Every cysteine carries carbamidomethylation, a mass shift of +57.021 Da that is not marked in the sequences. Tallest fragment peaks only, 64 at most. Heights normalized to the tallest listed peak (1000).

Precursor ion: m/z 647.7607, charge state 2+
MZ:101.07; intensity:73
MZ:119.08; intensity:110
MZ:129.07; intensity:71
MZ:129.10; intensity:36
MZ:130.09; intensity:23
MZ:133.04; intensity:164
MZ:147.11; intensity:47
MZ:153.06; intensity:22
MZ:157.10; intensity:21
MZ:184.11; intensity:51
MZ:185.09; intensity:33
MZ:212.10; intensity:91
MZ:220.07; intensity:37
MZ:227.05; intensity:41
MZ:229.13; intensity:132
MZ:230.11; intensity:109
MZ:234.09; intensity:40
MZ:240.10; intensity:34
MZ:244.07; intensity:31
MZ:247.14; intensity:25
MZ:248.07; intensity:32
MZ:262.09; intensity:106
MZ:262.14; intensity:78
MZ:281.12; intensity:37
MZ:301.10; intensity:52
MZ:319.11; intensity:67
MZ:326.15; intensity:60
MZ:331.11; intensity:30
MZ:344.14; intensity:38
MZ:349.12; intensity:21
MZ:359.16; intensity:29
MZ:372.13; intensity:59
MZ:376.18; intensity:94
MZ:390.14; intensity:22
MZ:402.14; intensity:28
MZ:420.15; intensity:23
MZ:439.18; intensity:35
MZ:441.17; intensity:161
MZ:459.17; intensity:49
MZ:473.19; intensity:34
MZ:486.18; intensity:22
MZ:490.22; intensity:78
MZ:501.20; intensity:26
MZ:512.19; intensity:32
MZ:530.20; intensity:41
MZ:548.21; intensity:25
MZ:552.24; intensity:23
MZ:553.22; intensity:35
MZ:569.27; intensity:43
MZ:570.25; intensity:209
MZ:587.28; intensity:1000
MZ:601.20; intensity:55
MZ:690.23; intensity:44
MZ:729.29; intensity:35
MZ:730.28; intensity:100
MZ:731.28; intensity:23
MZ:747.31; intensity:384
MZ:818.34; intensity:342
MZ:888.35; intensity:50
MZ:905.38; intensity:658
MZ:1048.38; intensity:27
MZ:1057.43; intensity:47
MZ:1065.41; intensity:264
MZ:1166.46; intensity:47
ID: GATCSACPNNDK (99%)
PTMs: only the fixed ones
Elemental formula: C48H79N17O21S2
Calculated monoisotopic mass: 1293.5078 Da
Mass error: -0.7 ppm
Bond coverage: 10 of 11
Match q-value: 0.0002
Measured neutral mass: 1293.507 Da
Order not fixed by the main ion series: G1-A2
Peaks accounted for:
a2	101.07
b2	129.07
y1-H2O	129.10
y1-NH3	130.09
imm C(cam)	133.04
y1	147.11
b3-H2O	212.10
internal-CS-CO	220.07
b3	230.11
internal-TC-CO	234.09
internal-TC-H2O	244.07
internal-CS	248.07
internal-TC	262.09
y2	262.14
internal-CSA-H2O	301.10
internal-CSA	319.11
internal-PNN	326.15
internal-TCS-H2O	331.11
internal-TCS	349.12
y3-NH3	359.16
b4-H2O	372.13
y3	376.18
b4	390.14
internal-ATCS	420.15
internal-PNND	441.17
b5-H2O	459.17
y4-NH3	473.19
internal-CPNN	486.18
y4	490.22
b6-H2O	530.20
b6	548.21
y5-H2O	569.27
y5-NH3	570.25
y5	587.28
b7-H2O	690.23
y6-H2O	729.29
y6-NH3	730.28
y6	747.31
y7	818.34
y8-NH3	888.35
y8	905.38
y9-NH3	1048.38
y9	1065.41
y10	1166.46

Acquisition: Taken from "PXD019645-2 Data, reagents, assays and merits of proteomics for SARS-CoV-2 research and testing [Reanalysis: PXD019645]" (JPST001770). Proteins were proteolysed with trypsin. The instrument was Orbitrap Fusion Lumos.